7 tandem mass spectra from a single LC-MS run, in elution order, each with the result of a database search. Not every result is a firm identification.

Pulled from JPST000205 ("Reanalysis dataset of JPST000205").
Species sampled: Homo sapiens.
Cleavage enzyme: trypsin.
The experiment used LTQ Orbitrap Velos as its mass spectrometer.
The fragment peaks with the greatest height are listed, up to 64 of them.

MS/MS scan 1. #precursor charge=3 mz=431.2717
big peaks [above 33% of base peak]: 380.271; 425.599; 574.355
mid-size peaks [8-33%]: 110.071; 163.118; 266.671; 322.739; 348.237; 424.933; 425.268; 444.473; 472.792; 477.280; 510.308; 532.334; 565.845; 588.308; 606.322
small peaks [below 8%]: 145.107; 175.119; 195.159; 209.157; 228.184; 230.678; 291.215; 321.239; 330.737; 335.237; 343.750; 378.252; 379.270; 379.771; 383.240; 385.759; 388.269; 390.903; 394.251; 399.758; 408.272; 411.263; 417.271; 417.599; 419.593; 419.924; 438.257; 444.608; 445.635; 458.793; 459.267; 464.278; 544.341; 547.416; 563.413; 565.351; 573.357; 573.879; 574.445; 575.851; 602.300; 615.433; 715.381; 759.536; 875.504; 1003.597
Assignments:
291.215,y1 +K(+144.10)
348.237,y2 +G
477.280,y3 +E
606.322,y4 +E
875.504,y6 +LR
438.257,y6^2
209.157,b1^2 +(+144.10)-K(+144.10)
343.750,b3^2 +LR
408.272,b4^2 +E
472.792,b5^2 +E
459.267,y3-H2O
588.308,y4-H2O
335.237,b3-NH3^2
399.758,b4-NH3^2
464.278,b5-NH3^2
425.268,parent-H2O^3
425.599,parent-NH3^3
Candidate sequences: {"(+144.10)-K(+144.10)LREEGK(+144.10)": "70%"}
Neutral mass: 1290.793 Da

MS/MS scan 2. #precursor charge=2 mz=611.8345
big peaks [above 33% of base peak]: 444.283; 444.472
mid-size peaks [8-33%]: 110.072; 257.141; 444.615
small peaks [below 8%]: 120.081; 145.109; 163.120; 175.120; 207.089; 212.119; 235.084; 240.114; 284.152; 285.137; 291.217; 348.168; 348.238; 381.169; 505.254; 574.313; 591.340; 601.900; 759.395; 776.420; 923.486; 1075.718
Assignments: no ion series assigned
Candidate sequences: no reliable match
Neutral mass: 1221.654 Da

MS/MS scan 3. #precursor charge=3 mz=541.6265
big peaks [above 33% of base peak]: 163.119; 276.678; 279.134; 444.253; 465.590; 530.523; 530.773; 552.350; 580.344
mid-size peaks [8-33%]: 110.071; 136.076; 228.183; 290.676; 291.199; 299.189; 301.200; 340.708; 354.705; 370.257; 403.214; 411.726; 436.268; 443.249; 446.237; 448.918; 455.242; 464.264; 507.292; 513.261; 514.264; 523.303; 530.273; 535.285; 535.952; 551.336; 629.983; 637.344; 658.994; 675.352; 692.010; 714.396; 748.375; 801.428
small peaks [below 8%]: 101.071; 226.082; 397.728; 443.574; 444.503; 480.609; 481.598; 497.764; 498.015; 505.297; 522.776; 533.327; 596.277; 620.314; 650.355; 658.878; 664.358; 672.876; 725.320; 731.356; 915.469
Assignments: no ion series assigned
Candidate sequences: no confident match
Neutral mass: 1621.858 Da

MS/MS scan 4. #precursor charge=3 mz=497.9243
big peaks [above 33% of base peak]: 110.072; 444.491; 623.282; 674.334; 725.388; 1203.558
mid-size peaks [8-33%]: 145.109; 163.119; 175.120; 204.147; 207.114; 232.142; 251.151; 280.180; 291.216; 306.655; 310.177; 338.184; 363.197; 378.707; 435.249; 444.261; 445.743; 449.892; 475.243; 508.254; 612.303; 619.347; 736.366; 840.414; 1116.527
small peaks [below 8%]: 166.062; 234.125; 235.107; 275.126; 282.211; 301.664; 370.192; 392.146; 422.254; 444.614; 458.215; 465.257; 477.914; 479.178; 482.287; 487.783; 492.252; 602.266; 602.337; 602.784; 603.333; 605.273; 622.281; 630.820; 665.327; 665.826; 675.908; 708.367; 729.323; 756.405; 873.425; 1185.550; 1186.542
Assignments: no ion series assigned
Candidate sequences: no peptide assigned
Neutral mass: 1490.751 Da

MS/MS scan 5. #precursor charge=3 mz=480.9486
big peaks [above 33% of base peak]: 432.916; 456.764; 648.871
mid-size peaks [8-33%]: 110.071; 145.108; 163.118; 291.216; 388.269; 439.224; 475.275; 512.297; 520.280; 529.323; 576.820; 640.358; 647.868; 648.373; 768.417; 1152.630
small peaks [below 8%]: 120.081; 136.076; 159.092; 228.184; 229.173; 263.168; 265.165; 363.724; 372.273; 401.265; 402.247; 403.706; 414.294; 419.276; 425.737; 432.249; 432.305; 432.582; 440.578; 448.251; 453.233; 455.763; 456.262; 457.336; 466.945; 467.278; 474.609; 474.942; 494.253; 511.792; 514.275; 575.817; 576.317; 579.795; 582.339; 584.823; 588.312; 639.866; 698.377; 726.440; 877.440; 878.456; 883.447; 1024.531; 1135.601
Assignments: no ion series assigned
Candidate sequences: no confident match
Neutral mass: 1439.824 Da

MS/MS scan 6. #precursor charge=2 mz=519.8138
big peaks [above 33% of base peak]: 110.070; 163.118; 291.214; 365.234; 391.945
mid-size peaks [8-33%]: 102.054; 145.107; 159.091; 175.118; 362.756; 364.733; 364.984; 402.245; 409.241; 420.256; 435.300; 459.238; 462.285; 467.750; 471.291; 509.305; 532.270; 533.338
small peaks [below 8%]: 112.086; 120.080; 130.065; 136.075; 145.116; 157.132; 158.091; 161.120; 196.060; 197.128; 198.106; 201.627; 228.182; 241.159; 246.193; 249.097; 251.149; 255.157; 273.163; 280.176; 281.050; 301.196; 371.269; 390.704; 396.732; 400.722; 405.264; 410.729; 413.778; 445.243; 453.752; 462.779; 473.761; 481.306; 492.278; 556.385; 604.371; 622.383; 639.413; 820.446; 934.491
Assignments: no ion series assigned
Candidate sequences: unassigned
Neutral mass: 1037.613 Da

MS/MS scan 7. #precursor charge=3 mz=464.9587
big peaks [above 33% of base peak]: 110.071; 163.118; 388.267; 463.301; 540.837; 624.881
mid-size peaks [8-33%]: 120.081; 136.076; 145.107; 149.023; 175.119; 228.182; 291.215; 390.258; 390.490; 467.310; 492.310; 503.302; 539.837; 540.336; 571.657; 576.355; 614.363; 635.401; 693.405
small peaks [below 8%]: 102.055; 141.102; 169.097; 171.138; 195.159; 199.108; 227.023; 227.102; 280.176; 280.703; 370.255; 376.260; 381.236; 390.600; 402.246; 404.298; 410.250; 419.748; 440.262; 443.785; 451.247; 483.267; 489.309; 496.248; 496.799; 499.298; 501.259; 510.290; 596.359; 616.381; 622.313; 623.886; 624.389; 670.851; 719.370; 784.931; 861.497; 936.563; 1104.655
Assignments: no ion series assigned
Candidate sequences: not identified
Neutral mass: 1391.854 Da